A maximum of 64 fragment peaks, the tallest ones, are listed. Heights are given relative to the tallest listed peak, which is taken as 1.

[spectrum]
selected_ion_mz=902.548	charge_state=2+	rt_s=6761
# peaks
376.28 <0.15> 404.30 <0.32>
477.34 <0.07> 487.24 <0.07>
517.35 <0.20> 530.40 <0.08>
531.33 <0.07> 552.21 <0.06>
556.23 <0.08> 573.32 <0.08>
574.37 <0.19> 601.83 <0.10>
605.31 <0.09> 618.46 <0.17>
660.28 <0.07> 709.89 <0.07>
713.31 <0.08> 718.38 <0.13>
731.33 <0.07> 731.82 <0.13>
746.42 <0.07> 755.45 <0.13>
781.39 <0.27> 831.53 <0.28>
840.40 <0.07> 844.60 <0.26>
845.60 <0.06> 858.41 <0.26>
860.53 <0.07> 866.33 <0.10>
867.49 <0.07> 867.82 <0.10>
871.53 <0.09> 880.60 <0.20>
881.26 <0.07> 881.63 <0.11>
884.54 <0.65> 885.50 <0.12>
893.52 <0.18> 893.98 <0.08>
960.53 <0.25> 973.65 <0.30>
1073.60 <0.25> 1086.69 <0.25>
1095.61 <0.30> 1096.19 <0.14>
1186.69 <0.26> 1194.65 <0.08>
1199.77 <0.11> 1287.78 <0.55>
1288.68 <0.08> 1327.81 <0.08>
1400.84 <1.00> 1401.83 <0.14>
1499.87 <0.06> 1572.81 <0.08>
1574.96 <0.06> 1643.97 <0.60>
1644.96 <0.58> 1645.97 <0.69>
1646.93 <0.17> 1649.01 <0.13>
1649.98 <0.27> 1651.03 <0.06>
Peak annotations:
477.34 → y5
605.31 → y6 +Q
718.38 → y7 +L
831.53 → y8 +L
960.53 → y9 +E
1073.60 → y10 +L
1186.69 → y11 +L
1287.78 → y12 +T
1400.84 → y13 +L
404.30 → b1 +[+304.2071]-V
517.35 → b2 +L
618.46 → b3 +T
844.60 → b5 +LL
973.65 → b6 +E
1086.69 → b7 +L
1199.77 → b8 +L
1327.81 → b9 +Q
376.28 → a1
893.52 → p-H2O 2+
845.60 → b5 isotope
1288.68 → y12 isotope
1401.83 → y13 isotope
Possible identities:
- [+304.2071]-VLTLLELLQSGGTR (near certain)
Mods: a TMTpro tag on the N-terminus
Elemental formula: C74[13C]7H143N19[15N]2O24
Calculated mass: 1803.0790 Da
Backbone bonds with an ion: 9 of 13
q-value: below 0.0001
Organism: Streptomyces formicae
Measured neutral mass: 1803.081 Da

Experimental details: Origin (species): Streptomyces formicae. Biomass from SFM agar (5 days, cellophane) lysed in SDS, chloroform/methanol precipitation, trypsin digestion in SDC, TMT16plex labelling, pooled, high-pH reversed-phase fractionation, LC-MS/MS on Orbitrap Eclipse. Protease used: trypsin. Instrument = Orbitrap Eclipse; fragmentation = CID. Fragment m/z values are accurate only to about 0.5.